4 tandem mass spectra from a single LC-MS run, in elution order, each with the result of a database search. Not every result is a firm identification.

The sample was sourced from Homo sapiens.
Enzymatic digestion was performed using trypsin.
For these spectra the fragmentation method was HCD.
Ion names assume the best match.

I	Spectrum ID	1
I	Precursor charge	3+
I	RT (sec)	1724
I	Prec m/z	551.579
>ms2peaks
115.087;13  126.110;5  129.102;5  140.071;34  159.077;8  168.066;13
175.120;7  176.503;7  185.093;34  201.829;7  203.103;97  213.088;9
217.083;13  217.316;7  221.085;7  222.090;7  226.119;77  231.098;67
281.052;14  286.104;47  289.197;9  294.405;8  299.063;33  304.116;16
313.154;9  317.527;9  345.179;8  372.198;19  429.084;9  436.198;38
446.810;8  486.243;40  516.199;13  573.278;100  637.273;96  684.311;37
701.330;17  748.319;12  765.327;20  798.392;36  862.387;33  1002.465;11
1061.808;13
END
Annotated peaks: 175.120 y1 | 436.198 y4 | 637.273 y6 | 765.327 y7 | 862.387 y8 | 231.098 b2 | 372.198 y4-CH4SO | 486.243 y5-CH4SO | 573.278 y6-CH4SO | 701.330 y7-CH4SO | 798.392 y8-CH4SO | 213.088 b2-H2O | 516.199 b5-H2O | 203.103 a2 | 286.104 internal TDS-H2O | 304.116 internal TDS | 313.154 internal PQS | 345.179 internal SVGT
Leading candidate: TETDSVGTPQSNGGM[+15.9949]R [90%]
Monoisotopic mass: 1651.7108 Da; Share of listed intensity explained: 63%; Bond coverage: 6 of 15; Observed mass: 1651.715 Da

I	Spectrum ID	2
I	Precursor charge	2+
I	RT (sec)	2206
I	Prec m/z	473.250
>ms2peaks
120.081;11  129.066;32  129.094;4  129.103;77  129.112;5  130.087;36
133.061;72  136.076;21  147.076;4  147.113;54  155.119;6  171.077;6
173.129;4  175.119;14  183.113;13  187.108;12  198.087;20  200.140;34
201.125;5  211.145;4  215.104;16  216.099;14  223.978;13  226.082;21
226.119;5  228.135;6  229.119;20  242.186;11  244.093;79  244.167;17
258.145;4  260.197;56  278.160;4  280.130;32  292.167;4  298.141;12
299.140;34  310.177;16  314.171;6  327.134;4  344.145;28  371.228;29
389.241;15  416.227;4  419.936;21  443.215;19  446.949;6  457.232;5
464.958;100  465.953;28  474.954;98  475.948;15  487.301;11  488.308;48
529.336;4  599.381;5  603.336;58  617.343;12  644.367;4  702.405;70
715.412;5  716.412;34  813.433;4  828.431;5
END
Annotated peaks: 147.113 y1 | 260.197 y2 | 389.241 y3 | 488.308 y4 | 603.336 y5 | 702.405 y6 | 416.227 y7(2+) | 244.093 b2 | 129.103 y1-H2O | 130.087 y1-NH3 | 242.186 y2-H2O | 371.228 y3-H2O | 813.433 y7-H2O | 226.082 b2-H2O | 216.099 a2 | 314.171 internal VDV | 344.145 internal Q[+0.9840]VD | 443.215 internal Q[+0.9840]VDV | 457.232 internal DVEI
Leading candidate: NQ[+0.9840]VDVEIK [60%]; or N[+0.9840]QVDVEIK [35%]
These differ only in where the modification sits.
Observed mass: 944.485 Da

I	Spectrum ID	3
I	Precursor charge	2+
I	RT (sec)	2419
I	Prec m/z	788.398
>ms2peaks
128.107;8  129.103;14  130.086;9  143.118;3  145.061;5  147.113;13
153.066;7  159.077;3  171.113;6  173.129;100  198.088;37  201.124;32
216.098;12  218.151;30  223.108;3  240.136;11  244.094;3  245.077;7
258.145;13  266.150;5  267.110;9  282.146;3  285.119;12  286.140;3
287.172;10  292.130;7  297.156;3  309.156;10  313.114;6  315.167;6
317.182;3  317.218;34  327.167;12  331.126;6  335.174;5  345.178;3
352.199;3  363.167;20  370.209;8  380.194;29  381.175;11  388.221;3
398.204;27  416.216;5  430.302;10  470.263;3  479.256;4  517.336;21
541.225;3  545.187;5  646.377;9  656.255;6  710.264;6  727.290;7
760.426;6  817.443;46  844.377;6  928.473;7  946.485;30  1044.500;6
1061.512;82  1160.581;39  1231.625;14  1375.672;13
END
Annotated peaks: 147.113 y1 | 218.151 y2 | 317.218 y3 | 430.302 y4 | 517.336 y5 | 646.377 y6 | 760.426 y7 | 817.443 y8 | 946.485 y9 | 1061.512 y10 | 1160.581 y11 | 1231.625 y12 | 1375.672 y14 | 201.124 b2 | 258.145 b3 | 345.178 b4 | 416.216 b5 | 129.103 y1-H2O | 130.086 y1-NH3 | 928.473 y9-H2O | 240.136 b3-H2O | 327.167 b4-H2O | 398.204 b5-H2O | 173.129 a2 | 317.182 a4 | 388.221 a5 | 143.118 internal IG-CO | 145.061 internal GS | 159.077 internal SA | 171.113 internal IG | 198.088 internal GSA-H2O | 216.098 internal GSA | 244.094 internal NE | 245.077 internal DQ[+0.9840] | 286.140 internal AVD | 313.114 internal NES-H2O | 315.167 internal GSAV | 331.126 internal NES
Leading candidate: SIGSAVDQ[+0.9840]GNESIVAK [99%]
Monoisotopic mass: 1574.7788 Da; Share of listed intensity explained: 78%; Bond coverage: 14 of 15; Observed mass: 1574.781 Da

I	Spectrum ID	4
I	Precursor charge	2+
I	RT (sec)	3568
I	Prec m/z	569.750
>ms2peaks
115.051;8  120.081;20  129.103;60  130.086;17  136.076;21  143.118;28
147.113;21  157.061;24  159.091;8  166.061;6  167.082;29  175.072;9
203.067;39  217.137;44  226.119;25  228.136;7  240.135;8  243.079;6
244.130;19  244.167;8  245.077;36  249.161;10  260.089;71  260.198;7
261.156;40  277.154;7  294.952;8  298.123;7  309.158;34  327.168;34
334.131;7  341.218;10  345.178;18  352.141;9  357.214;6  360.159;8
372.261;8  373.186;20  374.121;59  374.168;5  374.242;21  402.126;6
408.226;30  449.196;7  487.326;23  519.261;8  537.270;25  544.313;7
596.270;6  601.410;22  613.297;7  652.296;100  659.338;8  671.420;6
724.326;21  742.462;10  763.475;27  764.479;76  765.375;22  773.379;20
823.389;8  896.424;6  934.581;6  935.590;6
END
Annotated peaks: 147.113 y1 | 261.156 y2 | 408.226 y3 | 537.270 y4 | 652.296 y5 | 765.375 y6 | 896.424 y7 | 243.079 b2 | 374.121 b3 | 129.103 y1-H2O | 130.086 y1-NH3 | 244.130 y2-NH3 | 519.261 y4-H2O | 360.159 internal MID | 120.081 imm(F)
Leading candidate: [-17.0265]-QMMIDEFNK [99%]
Monoisotopic mass: 1137.4835 Da; Share of listed intensity explained: 34%; Bond coverage: 7 of 8; Observed mass: 1137.485 Da